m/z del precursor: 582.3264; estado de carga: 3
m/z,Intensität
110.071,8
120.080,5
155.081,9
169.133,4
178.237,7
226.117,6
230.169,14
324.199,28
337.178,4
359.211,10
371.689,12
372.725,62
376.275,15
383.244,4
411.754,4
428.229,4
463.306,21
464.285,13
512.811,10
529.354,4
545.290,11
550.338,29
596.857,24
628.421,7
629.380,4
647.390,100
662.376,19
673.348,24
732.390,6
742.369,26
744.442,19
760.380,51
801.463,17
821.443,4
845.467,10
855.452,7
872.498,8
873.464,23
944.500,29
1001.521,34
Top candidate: (+229.16)-EWQSLAGPPSSK(+229.16)
Match probability: 99%
Molecular formula: C73[13C]8H127N17[15N]2O23; Calculated mass: 1743.9561 Da; Explained intensity: 80%; Cleavages seen: 11 of 11; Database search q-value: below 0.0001; Protein: Peroxisomal bifunctional enzyme (EHHADH, A0ABI8A615); Residues: 794-805; Taxon: Felis catus; Measured neutral mass: 1743.957 Da
Annotation:
y_1 376.275
y_2 463.306
y_3 550.338
y_4 647.390
y_4++ 324.199
y_5 744.442
y_5++ 372.725
y_6 801.463
y_7 872.498
b_1 359.211
b_2 545.290
b_3 673.348
b_4 760.380
b_5 873.464
b_6 944.500
b_7 1001.521
y_4-H2O 629.380
b_4-H2O 742.369
b_5-H2O 855.452
a_5 845.467
int(GP) 155.081
int(AGP) 226.117
cleaved tag 230.169

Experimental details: Origin (species): Felis catus. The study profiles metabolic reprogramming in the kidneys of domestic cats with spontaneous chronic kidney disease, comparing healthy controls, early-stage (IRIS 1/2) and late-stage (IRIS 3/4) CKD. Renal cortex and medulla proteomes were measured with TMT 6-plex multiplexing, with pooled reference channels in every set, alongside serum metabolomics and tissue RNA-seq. The digest was prepared with trypsin. The instrument was Orbitrap Fusion Lumos.